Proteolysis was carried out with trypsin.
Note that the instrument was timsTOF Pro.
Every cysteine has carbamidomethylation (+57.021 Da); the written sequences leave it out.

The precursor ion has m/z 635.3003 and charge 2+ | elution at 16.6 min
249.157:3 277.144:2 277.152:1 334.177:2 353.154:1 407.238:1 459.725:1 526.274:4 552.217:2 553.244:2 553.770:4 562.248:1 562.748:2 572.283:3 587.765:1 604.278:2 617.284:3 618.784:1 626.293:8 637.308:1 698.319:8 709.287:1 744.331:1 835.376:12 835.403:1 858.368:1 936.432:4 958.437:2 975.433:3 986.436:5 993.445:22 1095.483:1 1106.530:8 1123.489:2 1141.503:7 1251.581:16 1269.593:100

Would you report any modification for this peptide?
No reportable modification.

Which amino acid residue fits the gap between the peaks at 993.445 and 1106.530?
The interval measures 113.085 and matches leucine or isoleucine (L/I), residue mass 113.084.

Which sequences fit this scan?
YLGTHGDNGAHK (99%)

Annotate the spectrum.
526.274 y5, 698.319 y7, 835.376 y8, 936.432 y9, 993.445 y10, 1106.530 y11, 553.770 y11++, 277.152 b2, 334.177 b3, 572.283 b5, 744.331 b7, 858.368 b8, 986.436 b10, 1123.489 b11, 562.248 b11++, 975.433 y10-H2O, 553.244 b11-H2O++, 249.157 a2, 958.437 a10, 626.293 p-H2O++, 1269.593 p, 353.154 internal-GTHG, 562.748 b11++ isotope

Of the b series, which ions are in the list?
b2, b3, b5, b7, b8, b10 and b11.

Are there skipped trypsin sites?
Zero missed sites.

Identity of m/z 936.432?
m/z 936.432 is y9: the last 9 residues (THGDNGAHK), charge 1+.